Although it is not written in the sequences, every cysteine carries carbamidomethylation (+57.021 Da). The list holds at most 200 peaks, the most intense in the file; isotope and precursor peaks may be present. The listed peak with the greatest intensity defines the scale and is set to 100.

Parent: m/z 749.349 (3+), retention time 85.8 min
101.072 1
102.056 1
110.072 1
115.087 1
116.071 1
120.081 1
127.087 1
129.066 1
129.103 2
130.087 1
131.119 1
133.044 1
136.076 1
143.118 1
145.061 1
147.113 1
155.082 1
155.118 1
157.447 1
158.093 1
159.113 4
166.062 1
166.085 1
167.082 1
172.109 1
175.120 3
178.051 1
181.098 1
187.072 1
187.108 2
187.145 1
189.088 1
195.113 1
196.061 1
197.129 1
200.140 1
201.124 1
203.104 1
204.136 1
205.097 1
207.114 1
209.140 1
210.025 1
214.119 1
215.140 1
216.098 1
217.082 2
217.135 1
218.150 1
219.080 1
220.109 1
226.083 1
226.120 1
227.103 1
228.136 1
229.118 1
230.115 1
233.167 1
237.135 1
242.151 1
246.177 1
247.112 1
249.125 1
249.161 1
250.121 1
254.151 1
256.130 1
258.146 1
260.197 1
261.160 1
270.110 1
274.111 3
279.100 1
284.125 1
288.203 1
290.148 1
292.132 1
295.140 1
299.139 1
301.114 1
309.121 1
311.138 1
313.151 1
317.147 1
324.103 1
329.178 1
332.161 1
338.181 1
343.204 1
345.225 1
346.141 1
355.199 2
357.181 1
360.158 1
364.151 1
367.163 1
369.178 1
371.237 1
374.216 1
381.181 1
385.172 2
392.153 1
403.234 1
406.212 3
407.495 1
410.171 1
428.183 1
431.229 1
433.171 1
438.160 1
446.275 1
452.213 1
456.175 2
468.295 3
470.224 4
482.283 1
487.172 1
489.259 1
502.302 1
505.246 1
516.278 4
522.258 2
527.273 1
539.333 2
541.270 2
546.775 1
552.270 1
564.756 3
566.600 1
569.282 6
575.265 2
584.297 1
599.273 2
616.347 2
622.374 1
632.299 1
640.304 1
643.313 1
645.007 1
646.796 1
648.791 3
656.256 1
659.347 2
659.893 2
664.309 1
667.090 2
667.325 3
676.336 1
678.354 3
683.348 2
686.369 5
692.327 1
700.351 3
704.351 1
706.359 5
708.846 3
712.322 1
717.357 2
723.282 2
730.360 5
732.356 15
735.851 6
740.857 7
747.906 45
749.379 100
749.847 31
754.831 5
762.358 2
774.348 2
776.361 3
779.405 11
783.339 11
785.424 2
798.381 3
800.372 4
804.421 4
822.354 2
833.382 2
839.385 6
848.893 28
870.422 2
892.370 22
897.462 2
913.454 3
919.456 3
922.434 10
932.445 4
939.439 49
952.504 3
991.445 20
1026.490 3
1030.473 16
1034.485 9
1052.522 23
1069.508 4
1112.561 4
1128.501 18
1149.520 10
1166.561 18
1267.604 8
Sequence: SVSEFPEKDVHVCYYCVK
Assignment confidence: 99%
Alternatives: none
Elemental formula: C100H148N24O31S2
Backbone bonds with an ion: 11 of 17
Precursor neutral mass: 2245.025 Da
Fragment ions:
  102.056 immonium E
  110.072 immonium H
  120.081 immonium F
  129.103 y1-H2O
  130.087 y1-NH3
  133.044 immonium C(cam)
  136.076 immonium Y
  147.113 y1
  159.113 a2
  187.108 b2
  256.130 b3-H2O
  346.141 internal SEF-H2O
  355.199 internal PEK
  364.151 internal SEF
  385.172 b4-H2O
  406.212 y3
  470.224 internal PEKD
  564.756 y8²⁺
  569.282 y4
  706.359 internal PEKDVH
  735.851 y11²⁺
  776.361 b7
  800.372 y12²⁺
  839.385 b14²⁺
  848.893 y13²⁺
  892.370 y6
  922.434 y14²⁺
  991.445 y7
  1030.473 y16²⁺
  1128.501 y8

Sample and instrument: Species in the dataset: Homo sapiens and Toxoplasma gondii RH. Sample details: strain: RH AP2XII-1 mAID / AP2XI-2 mAID; material: infected human foreskin fibroblast cells; genotype: AP2XII-1 and AP2XI-2 conditional double knockdown (auxin-inducible degron); treatment: indole-3-acetic acid (AP2 depletion); time: 48 h; medium: DMEM with 10% fetal bovine serum. Digested with trypsin. The experiment used Q Exactive HF as its mass spectrometer.